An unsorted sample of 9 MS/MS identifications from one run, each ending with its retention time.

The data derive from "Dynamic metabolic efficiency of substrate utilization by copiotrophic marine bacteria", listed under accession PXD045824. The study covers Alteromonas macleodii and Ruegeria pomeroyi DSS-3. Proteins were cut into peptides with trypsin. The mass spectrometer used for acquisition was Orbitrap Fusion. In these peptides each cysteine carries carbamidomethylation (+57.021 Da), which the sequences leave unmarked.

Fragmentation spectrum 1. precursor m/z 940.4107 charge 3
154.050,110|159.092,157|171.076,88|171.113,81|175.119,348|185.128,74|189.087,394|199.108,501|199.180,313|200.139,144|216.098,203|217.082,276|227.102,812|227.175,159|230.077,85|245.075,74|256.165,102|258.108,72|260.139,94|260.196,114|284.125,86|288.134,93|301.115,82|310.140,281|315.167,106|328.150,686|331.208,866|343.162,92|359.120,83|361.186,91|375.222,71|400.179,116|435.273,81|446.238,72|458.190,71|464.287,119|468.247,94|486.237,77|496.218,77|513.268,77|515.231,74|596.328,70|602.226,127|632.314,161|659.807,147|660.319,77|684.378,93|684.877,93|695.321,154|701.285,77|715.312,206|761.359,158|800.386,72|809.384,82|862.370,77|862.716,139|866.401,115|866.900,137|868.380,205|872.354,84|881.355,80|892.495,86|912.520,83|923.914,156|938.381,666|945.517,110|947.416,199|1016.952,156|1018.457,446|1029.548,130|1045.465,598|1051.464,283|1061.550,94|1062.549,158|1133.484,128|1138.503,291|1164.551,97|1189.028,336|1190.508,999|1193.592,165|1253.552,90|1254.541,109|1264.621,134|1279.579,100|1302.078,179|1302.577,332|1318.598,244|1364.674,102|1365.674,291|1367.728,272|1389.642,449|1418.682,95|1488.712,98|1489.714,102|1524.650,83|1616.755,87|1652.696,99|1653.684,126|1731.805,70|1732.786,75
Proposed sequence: SEPETWGWDDQVAKGDAGEEWDGVR
Confidence: 0.99
Peak annotations: 175.119 y1 | 331.208 y3 | 446.238 y4 | 632.314 y5 | 761.359 y6 | 947.416 y8 | 1018.457 y9 | 1133.484 y10 | 1190.508 y11 | 1318.598 y12 | 659.807 y12^2 | 1389.642 y13 | 695.321 y13^2 | 1488.712 y14 | 1616.755 y15 | 1731.805 y16 | 866.401 y16^2 | 923.914 y17^2 | 1016.952 y18^2 | 1045.465 y19^2 | 1138.503 y20^2 | 1189.028 y21^2 | 1253.552 y22^2 | 1302.078 y23^2 | 868.380 y23^3 | 217.082 b2 | 189.087 a2 | 199.108 int(EP-CO) | 200.139 int(AK) | 227.102 int(EP) | 258.108 int(AGE) | 260.139 int(TW-CO) | 288.134 int(TW) | 301.115 int(GDAG) | 310.140 int(PET-H2O) | 328.150 int(PET) | 343.162 int(DQV) | 359.120 int(DDQ) | 458.190 int(DDQV) | 159.092 imm(W) | 866.900 y16^2 M+1 | 1302.577 y23^2 M+1 | 1489.714 y14 M+1
Likely co-fragmented peptide: VADNITAMSDGNLTVDLK, charge 2, m/z 938.97; its peaks: 171.113 b2 | 260.196 y2 | 375.222 y3 | 400.179 b4 | 513.268 b5 | 1061.550 y10 | 1364.674 y13
RT: 100.0 min

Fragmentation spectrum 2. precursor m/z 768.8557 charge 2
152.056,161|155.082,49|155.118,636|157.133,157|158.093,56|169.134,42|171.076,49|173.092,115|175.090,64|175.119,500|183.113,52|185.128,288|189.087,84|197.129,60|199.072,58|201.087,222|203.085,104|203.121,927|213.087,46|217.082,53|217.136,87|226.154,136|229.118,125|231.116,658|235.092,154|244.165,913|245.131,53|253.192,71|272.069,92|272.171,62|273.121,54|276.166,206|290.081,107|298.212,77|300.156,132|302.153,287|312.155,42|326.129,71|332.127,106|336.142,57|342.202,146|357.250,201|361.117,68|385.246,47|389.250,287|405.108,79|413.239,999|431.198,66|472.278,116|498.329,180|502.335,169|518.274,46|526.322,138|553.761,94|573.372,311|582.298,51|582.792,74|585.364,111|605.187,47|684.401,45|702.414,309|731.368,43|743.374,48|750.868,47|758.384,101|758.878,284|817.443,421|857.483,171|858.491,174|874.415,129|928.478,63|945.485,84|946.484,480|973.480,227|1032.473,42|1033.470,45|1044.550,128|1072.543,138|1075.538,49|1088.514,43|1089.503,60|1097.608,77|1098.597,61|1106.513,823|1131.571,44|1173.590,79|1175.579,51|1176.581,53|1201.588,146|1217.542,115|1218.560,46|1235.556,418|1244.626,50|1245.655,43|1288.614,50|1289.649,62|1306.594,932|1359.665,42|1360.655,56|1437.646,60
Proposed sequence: VMAECEDEALLTR
Confidence: 0.99
Peak annotations: 175.119 y1 | 276.166 y2 | 389.250 y3 | 502.335 y4 | 573.372 y5 | 702.414 y6 | 817.443 y7 | 946.484 y8 | 1106.513 y9 | 553.761 y9^2 | 1235.556 y10 | 1306.594 y11 | 1437.646 y12 | 231.116 b2 | 302.153 b3 | 431.198 b4 | 158.093 y1-NH3 | 684.401 y6-H2O | 928.478 y8-H2O | 1217.542 y10-H2O | 203.121 a2 | 157.133 int(AL-CO) | 173.092 int(AE-CO) | 175.090 int(MA-CO) | 185.128 int(AL) | 201.087 int(AE) | 203.085 int(MA) | 272.069 int(EC-H2O) | 290.081 int(EC) | 298.212 int(ALL) | 332.127 int(MAE) | 361.117 int(AEC) | 405.108 int(CED)
RT: 75.1 min

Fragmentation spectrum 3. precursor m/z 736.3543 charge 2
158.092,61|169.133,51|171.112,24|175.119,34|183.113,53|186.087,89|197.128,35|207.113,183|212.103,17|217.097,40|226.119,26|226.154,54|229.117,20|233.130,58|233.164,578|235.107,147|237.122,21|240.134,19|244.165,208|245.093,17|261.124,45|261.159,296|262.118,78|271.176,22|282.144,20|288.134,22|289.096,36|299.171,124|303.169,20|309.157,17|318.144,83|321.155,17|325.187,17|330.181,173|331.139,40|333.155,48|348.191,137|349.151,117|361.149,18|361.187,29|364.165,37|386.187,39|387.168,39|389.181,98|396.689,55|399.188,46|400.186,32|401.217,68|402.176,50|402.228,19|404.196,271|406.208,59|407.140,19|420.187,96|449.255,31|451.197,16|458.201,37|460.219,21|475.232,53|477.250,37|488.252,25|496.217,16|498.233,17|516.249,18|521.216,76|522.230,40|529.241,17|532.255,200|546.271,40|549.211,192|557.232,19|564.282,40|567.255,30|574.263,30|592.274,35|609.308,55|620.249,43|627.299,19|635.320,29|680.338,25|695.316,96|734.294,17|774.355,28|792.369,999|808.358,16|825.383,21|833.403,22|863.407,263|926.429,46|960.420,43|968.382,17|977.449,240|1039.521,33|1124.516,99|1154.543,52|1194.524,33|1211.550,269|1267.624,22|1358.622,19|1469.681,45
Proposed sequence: LFSFNAPYGACPK
Confidence: 0.99
Peak annotations: 244.165 y2 | 404.196 y3 | 475.232 y4 | 532.255 y5 | 695.316 y6 | 792.369 y7 | 396.689 y7^2 | 863.407 y8 | 977.449 y9 | 1124.516 y10 | 1211.550 y11 | 1358.622 y12 | 261.159 b2 | 348.191 b3 | 609.308 b5 | 680.338 b6 | 226.154 y2-H2O | 386.187 y3-H2O | 387.168 y3-NH3 | 458.201 y4-NH3 | 960.420 y9-NH3 | 1194.524 y11-NH3 | 330.181 b3-H2O | 477.250 b4-H2O | 592.274 b5-NH3 | 233.164 a2 | 158.092 int(NA-CO) | 186.087 int(NA) | 207.113 int(FS-CO) | 217.097 int(FS-H2O) | 233.130 int(PY-CO) | 235.107 int(FS) | 261.124 int(PY) | 262.118 int(FN) | 289.096 int(GAC) | 318.144 int(PYG) | 331.139 int(SFN-H2O) | 333.155 int(FNA) | 349.151 int(SFN) | 389.181 int(APYG) | 420.187 int(SFNA) | 496.217 int(FSFN) | 549.211 int(PYGAC)
RT: 93.1 min

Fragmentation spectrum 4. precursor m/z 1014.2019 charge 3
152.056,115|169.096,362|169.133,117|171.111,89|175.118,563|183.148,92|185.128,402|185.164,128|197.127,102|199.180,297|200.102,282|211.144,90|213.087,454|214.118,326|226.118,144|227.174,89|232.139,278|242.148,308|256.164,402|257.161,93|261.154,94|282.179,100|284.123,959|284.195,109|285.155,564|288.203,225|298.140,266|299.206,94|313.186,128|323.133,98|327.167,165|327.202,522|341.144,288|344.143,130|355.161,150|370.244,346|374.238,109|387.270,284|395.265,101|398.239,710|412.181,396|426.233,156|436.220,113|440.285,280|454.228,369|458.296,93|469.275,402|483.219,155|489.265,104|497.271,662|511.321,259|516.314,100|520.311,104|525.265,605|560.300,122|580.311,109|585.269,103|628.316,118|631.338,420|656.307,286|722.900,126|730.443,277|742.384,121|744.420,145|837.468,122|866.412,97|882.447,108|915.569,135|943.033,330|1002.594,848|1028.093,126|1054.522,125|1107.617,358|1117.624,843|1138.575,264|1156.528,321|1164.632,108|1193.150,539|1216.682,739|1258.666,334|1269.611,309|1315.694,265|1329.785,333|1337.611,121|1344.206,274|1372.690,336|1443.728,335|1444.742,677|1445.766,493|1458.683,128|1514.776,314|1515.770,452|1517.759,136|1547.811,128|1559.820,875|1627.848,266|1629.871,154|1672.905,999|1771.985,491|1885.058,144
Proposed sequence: APDAGLMGDGTGILVIDDLVDSGKTLELVR
Confidence: 0.99
Peak annotations: 175.118 y1 | 387.270 y3 | 516.314 y4 | 730.443 y6 | 915.569 y8 | 1002.594 y9 | 1117.624 y10 | 1216.682 y11 | 1329.785 y12 | 722.900 y13^2 | 1559.820 y14 | 1672.905 y15 | 1771.985 y16 | 1885.058 y17 | 943.033 y17^2 | 1028.093 y19^2 | 1164.632 y22^2 | 1193.150 y23^2 | 1258.666 y24^2 | 169.096 b2 | 284.123 b3 | 355.161 b4 | 412.181 b5 | 525.265 b6 | 656.307 b7 | 1156.528 b13 | 1269.611 b14 | 257.161 y2-NH3 | 370.244 y3-NH3 | 327.167 a4 | 497.271 a6 | 171.111 int(GL) | 199.180 int(IL-CO) | 213.087 int(PD) | 227.174 int(IL) | 242.148 int(AGL) | 284.195 int(GIL) | 341.144 int(PDAG) | 344.143 int(IDD) | 454.228 int(PDAGL) | 585.269 int(PDAGLM)
RT: 144.1 min

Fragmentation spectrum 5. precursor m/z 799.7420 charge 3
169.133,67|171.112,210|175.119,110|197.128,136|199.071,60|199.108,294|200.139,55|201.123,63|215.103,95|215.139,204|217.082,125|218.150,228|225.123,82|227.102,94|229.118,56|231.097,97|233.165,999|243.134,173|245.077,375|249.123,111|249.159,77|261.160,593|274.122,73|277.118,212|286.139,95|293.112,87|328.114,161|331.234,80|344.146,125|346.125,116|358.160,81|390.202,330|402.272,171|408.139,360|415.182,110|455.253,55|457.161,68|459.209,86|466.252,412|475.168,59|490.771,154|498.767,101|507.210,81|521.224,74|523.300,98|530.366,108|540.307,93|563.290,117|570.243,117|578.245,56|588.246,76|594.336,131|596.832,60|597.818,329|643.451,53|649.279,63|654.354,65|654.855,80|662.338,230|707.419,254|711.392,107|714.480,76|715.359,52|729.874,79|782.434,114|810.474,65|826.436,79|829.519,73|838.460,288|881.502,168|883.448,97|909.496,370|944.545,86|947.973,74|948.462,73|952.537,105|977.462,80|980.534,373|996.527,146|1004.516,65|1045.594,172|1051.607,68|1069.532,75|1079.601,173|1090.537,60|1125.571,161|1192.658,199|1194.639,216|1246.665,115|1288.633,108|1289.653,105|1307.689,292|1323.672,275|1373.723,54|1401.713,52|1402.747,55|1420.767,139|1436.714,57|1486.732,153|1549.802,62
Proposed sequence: LFELEDTELDFTDDALKAIAK
Confidence: 0.99
Peak annotations: 218.150 y2 | 331.234 y3 | 402.272 y4 | 530.366 y5 | 643.451 y6 | 714.480 y7 | 829.519 y8 | 944.545 y9 | 1045.594 y10 | 523.300 y10^2 | 1192.658 y11 | 596.832 y11^2 | 1307.689 y12 | 654.354 y12^2 | 1420.767 y13 | 1549.802 y14 | 883.448 y16^2 | 947.973 y17^2 | 1004.516 y18^2 | 261.160 b2 | 390.202 b3 | 977.462 b8 | 1090.537 b9 | 200.139 y2-H2O | 201.123 y2-NH3 | 1402.747 y13-H2O | 233.165 a2 | 328.114 int(EDT-H2O) | 346.125 int(EDT) | 358.160 int(LED) | 415.182 int(DDAL) | 459.209 int(LEDT) | 475.168 int(EDTE) | 654.855 y12^2 M+1
RT: 136.8 min

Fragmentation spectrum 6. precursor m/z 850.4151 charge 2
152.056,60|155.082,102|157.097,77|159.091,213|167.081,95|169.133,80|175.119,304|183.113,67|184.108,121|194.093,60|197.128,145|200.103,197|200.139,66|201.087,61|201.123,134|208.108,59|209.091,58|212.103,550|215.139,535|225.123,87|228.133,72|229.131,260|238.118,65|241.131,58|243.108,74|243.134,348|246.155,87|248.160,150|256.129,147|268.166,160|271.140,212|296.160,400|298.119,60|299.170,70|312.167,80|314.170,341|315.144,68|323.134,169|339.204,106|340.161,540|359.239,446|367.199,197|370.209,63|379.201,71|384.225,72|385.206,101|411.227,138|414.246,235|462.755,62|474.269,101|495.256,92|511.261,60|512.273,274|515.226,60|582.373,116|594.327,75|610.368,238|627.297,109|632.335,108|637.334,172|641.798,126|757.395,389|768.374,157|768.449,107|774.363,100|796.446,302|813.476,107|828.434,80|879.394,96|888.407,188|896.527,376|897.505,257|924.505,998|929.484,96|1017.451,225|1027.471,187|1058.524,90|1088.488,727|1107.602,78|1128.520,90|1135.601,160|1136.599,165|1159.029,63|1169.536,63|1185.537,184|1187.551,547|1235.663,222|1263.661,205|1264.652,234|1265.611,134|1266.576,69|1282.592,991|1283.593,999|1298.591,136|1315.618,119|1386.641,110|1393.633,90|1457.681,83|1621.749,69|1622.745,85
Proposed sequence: ELAAQVAENFDTYTK
Confidence: 0.99
Peak annotations: 248.160 y2 | 411.227 y3 | 512.273 y4 | 627.297 y5 | 774.363 y6 | 888.407 y7 | 1017.451 y8 | 1088.488 y9 | 1187.551 y10 | 1315.618 y11 | 1386.641 y12 | 1457.681 y13 | 243.134 b2 | 314.170 b3 | 385.206 b4 | 1169.536 y10-H2O | 1298.591 y11-NH3 | 225.123 b2-H2O | 296.160 b3-H2O | 367.199 b4-H2O | 495.256 b5-H2O | 594.327 b6-H2O | 215.139 a2 | 271.140 int(AAQ) | 299.170 int(AQV) | 370.209 int(AAQV) | 384.225 int(LAAQ)
Likely co-fragmented peptide: GVTRPVWQPNQPGTMQMYDLAR, charge 3, m/z 849.08; its peaks: 157.097 b2 | 175.119 y1 | 246.155 y2 | 359.239 y3 | 414.246 b4 | 474.269 y4 | 610.368 b6 | 768.374 y6 | 796.446 b7 | 924.505 b8 | 1027.471 y8 | 1128.520 y9 | 1135.601 b10 | 1185.537 y10 | 1263.661 b11 | 1282.592 y11 | 1621.749 y14
RT: 95.9 min

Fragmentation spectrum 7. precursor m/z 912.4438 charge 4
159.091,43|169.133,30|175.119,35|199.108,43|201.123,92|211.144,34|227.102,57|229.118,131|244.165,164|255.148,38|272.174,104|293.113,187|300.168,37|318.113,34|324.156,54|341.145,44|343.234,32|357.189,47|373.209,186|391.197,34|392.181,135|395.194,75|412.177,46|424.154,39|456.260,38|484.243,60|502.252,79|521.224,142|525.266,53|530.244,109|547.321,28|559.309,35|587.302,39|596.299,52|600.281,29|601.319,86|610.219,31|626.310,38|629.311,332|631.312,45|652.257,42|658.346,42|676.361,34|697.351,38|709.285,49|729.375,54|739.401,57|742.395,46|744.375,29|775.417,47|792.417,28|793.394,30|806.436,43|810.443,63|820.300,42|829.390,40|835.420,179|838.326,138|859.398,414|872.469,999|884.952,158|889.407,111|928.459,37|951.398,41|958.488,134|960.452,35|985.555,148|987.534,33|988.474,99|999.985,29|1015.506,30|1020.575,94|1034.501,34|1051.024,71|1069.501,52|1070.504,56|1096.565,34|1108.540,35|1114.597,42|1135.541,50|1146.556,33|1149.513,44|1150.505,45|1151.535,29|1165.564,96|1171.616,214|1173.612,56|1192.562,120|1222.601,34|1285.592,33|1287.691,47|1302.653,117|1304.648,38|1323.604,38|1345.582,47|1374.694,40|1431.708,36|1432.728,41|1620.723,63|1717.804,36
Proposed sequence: WLGVMPGFTNTLNDGQFVGTCVRPGLTPEETPR
Confidence: 0.90
Peak annotations: 175.119 y1 | 272.174 y2 | 502.252 y4 | 631.312 y5 | 829.390 y7 | 1096.565 y10 | 676.361 y12^2 | 835.420 y15^2 | 884.952 y16^2 | 958.488 y17^2 | 1051.024 y19^2 | 1108.540 y20^2 | 1165.564 y21^2 | 988.474 y27^3 | 300.168 b2 | 357.189 b3 | 456.260 b4 | 587.302 b5 | 1431.708 b13 | 255.148 y2-NH3 | 484.243 y4-H2O | 559.309 a5 | 159.091 imm(W)
Likely co-fragmented peptide: DLYEMGEIPPMGFVPK, charge 2, m/z 911.94; its peaks: 229.118 b2 | 244.165 y2 | 343.234 y3 | 392.181 b3 | 521.224 b4 | 547.321 y5 | 709.285 b6 | 775.417 y7 | 838.326 b7 | 872.469 y8 | 985.555 y9 | 1114.597 y10 | 1171.616 y11 | 1302.653 y12
RT: 122.8 min

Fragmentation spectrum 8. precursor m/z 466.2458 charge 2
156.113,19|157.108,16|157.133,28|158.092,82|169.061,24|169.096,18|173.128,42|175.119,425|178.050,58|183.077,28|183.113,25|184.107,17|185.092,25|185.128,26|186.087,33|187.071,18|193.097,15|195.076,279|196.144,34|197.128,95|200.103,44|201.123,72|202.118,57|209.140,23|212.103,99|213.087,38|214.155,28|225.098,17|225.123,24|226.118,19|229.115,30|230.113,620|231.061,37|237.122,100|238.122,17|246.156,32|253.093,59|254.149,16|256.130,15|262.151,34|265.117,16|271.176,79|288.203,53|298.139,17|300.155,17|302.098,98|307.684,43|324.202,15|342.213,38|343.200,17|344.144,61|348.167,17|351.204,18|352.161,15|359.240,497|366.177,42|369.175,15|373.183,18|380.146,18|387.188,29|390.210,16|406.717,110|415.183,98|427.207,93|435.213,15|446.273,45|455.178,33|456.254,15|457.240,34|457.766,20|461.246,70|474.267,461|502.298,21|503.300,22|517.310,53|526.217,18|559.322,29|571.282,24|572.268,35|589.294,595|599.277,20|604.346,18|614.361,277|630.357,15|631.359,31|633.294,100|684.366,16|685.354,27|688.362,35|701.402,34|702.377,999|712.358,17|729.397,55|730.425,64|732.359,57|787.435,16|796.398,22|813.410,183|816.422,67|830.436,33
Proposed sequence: TQIDDAIR
Confidence: 0.99
Peak annotations: 175.119 y1 | 288.203 y2 | 359.240 y3 | 474.267 y4 | 589.294 y5 | 702.377 y6 | 830.436 y7 | 230.113 b2 | 343.200 b3 | 157.108 y1-H2O | 158.092 y1-NH3 | 271.176 y2-NH3 | 342.213 y3-NH3 | 456.254 y4-H2O | 571.282 y5-H2O | 572.268 y5-NH3 | 684.366 y6-H2O | 685.354 y6-NH3 | 813.410 y7-NH3 | 406.717 y7-H2O^2 | 212.103 b2-H2O | 213.087 b2-NH3 | 202.118 a2 | 457.240 precursor-H2O^2 | 157.133 int(AI-CO) | 185.128 int(AI) | 187.071 int(DA) | 231.061 int(DD) | 300.155 int(DAI) | 302.098 int(DDA) | 344.144 int(IDD) | 415.183 int(IDDA)
Likely co-fragmented peptide: ISDPASIAR, charge 2, m/z 465.26; its peaks: 201.123 b2 | 246.156 y2 | 446.273 y4 | 517.310 y5 | 614.361 y6 | 816.422 y8
RT: 49.4 min

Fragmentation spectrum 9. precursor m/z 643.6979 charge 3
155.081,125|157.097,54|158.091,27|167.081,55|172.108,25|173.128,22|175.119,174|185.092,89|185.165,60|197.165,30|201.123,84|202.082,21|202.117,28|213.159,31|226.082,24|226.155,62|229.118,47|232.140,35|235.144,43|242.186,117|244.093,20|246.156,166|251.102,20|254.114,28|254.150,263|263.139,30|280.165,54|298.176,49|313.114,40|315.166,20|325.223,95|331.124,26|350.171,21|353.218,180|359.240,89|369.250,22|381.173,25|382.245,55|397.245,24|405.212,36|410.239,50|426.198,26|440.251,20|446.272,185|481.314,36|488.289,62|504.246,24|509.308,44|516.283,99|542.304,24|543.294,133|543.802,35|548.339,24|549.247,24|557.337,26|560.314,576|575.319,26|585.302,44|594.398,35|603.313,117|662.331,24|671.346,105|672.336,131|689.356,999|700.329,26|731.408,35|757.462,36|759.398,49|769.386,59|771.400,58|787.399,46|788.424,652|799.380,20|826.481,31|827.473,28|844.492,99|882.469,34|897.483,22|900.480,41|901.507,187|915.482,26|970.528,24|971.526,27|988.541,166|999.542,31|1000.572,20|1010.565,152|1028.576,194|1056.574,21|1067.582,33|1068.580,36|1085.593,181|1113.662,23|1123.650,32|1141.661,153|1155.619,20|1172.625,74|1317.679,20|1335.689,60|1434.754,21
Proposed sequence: IKPGVVYSPSLVENSIAR
Confidence: 0.99
Peak annotations: 175.119 y1 | 246.156 y2 | 359.240 y3 | 446.272 y4 | 560.314 y5 | 689.356 y6 | 788.424 y7 | 901.507 y8 | 988.541 y9 | 1085.593 y10 | 1172.625 y11 | 1335.689 y12 | 1434.754 y13 | 242.186 b2 | 594.398 b6 | 757.462 b7 | 844.492 b8 | 1028.576 b10 | 1141.661 b11 | 158.091 y1-NH3 | 542.304 y5-H2O | 671.346 y6-H2O | 672.336 y6-NH3 | 771.400 y7-NH3 | 970.528 y9-H2O | 1067.582 y10-H2O | 1317.679 y12-H2O | 826.481 b8-H2O | 1010.565 b10-H2O | 1123.650 b11-H2O | 1113.662 a11 | 155.081 int(PG) | 157.097 int(GV) | 167.081 int(SP-H2O) | 173.128 int(SL-CO) | 185.092 int(SP) | 185.165 int(LV-CO) | 201.123 int(SL) | 202.082 int(NS) | 213.159 int(LV) | 226.082 int(EN-H2O) | 226.155 int(KP) | 229.118 int(VE) | 235.144 int(VY-CO) | 244.093 int(EN) | 251.102 int(YS) | 254.150 int(PGV) | 263.139 int(VY) | 280.165 int(PSL-H2O) | 298.176 int(PSL) | 313.114 int(ENS-H2O) | 315.166 int(NSI) | 331.124 int(ENS) | 350.171 int(VYS) | 353.218 int(PGVV) | 382.245 int(KPGV) | 397.245 int(PSLV) | 516.283 int(PGVVY) | 603.313 int(PGVVYS) | 971.526 y9-H2O M+1 | 1068.580 y10-H2O M+1
RT: 86.5 min